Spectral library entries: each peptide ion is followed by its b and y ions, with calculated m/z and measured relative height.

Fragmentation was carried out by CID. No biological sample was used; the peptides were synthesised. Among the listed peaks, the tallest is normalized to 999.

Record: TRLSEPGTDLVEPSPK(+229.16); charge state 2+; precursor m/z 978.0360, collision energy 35
• 1579.796; 30 b15
• 1482.743; 150 b14
• 1395.711; 40 b13
• 1368.757; 20 y11
• 1298.659; 819 b12
• 1271.704; 20 y10
• 1169.616; 390 b11
• 1113.635; 130 y8
• 1070.548; 210 b10
• 998.608; 360 y7
• 957.464; 689 b9
• 927.512; 160 y15++
• 885.524; 180 y6
• 849.462; 20 y14++
• 842.437; 160 b8
• 792.920; 10 y13++
• 790.402; 80 b15++
• 786.456; 220 y5
• 749.404; 10 y12++
• 741.389; 20 b7
• 698.359; 40 b13++
• 684.882; 30 y11++
• 684.367; 10 b6
• 657.413; 999 y4
• 636.356; 20 y10++
• 587.315; 20 b5
• 560.361; 180 y3
• 535.777; 10 b10++
• 473.328; 679 y2
• 376.276; 110 y1

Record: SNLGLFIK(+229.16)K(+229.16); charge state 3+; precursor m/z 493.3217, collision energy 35
• 745.424; 60 b7
• 638.941; 310 y7++
• 632.340; 100 b6
• 582.399; 999 y6++
• 553.889; 240 y5++
• 551.845; 190 b8++
• 497.347; 120 y4++
• 485.272; 220 b5
• 423.812; 759 y3++
• 376.276; 260 y1
• 372.188; 60 b4
• 367.270; 569 y2++
• 315.166; 120 b3
• 202.082; 150 b2

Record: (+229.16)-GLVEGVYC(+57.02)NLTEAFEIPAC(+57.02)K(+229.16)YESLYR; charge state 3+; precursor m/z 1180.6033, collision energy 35
• 1976.015; 40 y14
• 1911.936; 110 b15
• 1904.978; 80 y13
• 1782.893; 30 b14
• 1757.909; 100 y12
• 1683.346; 70 b25++
• 1635.825; 90 b13
• 1628.867; 140 y11
• 1601.814; 30 b24++
• 1570.767; 130 y24++
• 1564.788; 120 b12
• 1545.272; 40 b23++
• 1521.233; 160 y23++
• 1515.783; 999 y10
• 1501.756; 160 b22++
• 1456.712; 270 y22++
• 1437.234; 80 b21++
• 1435.745; 70 b11
• 1428.201; 40 y21++
• 1418.730; 90 y9
• 1378.667; 190 y20++
• 1347.693; 60 y8
• 1334.698; 160 b10
• 1297.135; 40 y19++
• 1221.614; 110 b9
• 1217.120; 40 y18++
• 1187.662; 30 y7
• 1160.098; 180 y17++
• 1107.571; 120 b8
• 1103.556; 70 y16++
• 1053.032; 30 y15++
• 988.511; 90 y14++
• 952.993; 90 y13++
• 947.540; 220 b7
• 879.458; 70 y12++
• 830.404; 40 y6
• 814.937; 250 y11++
• 784.477; 450 b6
• 758.395; 490 y10++
• 709.869; 100 y9++
• 685.408; 120 b5
• 674.350; 60 y8++
• 667.341; 180 y5
• 628.387; 150 b4
• 594.335; 20 y7++
• 538.298; 100 y4
• 499.344; 110 b3
• 400.276; 80 b2

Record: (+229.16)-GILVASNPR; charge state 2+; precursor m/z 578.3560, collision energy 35
• 981.593; 120 b8
• 884.540; 989 b7
• 869.520; 210 y8
• 770.497; 340 b6
• 756.436; 999 y7
• 683.465; 609 b5
• 643.352; 470 y6
• 612.428; 719 b4
• 544.284; 490 y5
• 513.360; 889 b3
• 473.247; 150 y4
• 400.276; 619 b2
• 386.215; 70 y3
• 322.180; 10 y6++
• 287.192; 350 b1
• 272.172; 350 y2
• 237.127; 30 y4++
• 175.119; 70 y1

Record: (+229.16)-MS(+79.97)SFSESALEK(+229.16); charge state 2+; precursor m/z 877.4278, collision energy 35
• 1393.645; 50 y10
• 1378.580; 170 b10
• 1249.537; 60 b9
• 1226.647; 450 y9
• 1139.615; 160 y8
• 1136.453; 30 b8
• 1065.416; 20 b7
• 992.546; 240 y7
• 978.384; 90 b6
• 905.514; 120 y6
• 849.342; 509 b5
• 776.472; 350 y5
• 762.310; 180 b4
• 697.326; 20 y10++
• 689.440; 999 y4
• 618.402; 170 y3
• 615.241; 40 b3
• 570.311; 20 y8++
• 528.209; 80 b2
• 505.318; 150 y2
• 453.261; 10 y6++
• 376.276; 500 y1
• 361.211; 90 b1

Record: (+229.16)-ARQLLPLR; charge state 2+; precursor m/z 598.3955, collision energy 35
• 1021.672; 999 b7
• 908.588; 42 b6
• 895.584; 21 y7
• 811.535; 468 b5
• 739.482; 287 y6
• 698.451; 128 b4
• 611.424; 96 y5
• 585.367; 128 b3
• 511.340; 425 b7++
• 498.340; 85 y4
• 457.308; 181 b2
• 454.798; 181 b6++
• 448.295; 96 y7++
• 406.271; 106 b5++
• 385.256; 244 y3
• 349.729; 53 b4++
• 301.207; 42 b1
• 288.203; 11 y2
• 175.119; 159 y1

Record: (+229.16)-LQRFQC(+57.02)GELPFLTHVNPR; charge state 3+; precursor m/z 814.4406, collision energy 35
• 1539.774; 10 y13
• 1379.743; 20 y12
• 1361.720; 110 b9
• 1248.636; 120 b8
• 1193.679; 100 y10
• 1134.101; 60 b17++
• 1119.593; 20 b7
• 1085.575; 130 b16++
• 1080.595; 599 y9
• 1062.572; 30 b6
• 1050.034; 70 y17++
• 1028.554; 70 b15++
• 986.005; 80 y16++
• 983.542; 110 y8
• 979.019; 120 b14++
• 910.490; 200 b13++
• 907.954; 30 y15++
• 902.541; 90 b5
• 859.966; 240 b12++
• 836.474; 120 y7
• 834.420; 20 y14++
• 803.424; 160 b11++
• 774.482; 110 b4
• 770.390; 260 y13++
• 729.890; 150 b10++
• 723.390; 310 y6
• 690.375; 40 y12++
• 681.364; 519 b9++
• 661.864; 20 y11++
• 627.414; 70 b3
• 624.821; 999 b8++
• 622.342; 170 y5
• 597.343; 70 y10++
• 560.300; 80 b7++
• 540.801; 170 y9++
• 531.789; 50 b6++
• 492.275; 30 y8++
• 485.283; 100 y4
• 471.313; 40 b2
• 451.774; 40 b5++
• 418.741; 30 y7++
• 387.745; 20 b4++
• 386.215; 50 y3
• 362.198; 10 y6++
• 343.254; 60 b1
• 314.211; 20 b3++
• 311.675; 20 y5++
• 272.172; 30 y2

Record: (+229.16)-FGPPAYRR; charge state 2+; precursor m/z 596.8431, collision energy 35
• 1018.567; 999 b7
• 862.466; 120 b6
• 816.448; 260 y7
• 759.426; 90 y6
• 699.403; 130 b5
• 662.373; 20 y5
• 565.320; 320 y4
• 531.313; 60 b3
• 509.787; 220 b7++
• 494.283; 50 y3
• 434.260; 140 b2
• 408.727; 50 y7++
• 380.217; 10 y6++
• 377.239; 190 b1
• 331.220; 20 y2
• 175.119; 190 y1

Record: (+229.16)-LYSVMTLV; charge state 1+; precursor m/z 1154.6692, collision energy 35
• 1037.590; 950 b7
• 924.506; 999 b6
• 823.459; 715 b5
• 692.418; 444 b4
• 593.350; 247 b3
• 506.318; 123 b2
• 343.254; 37 b1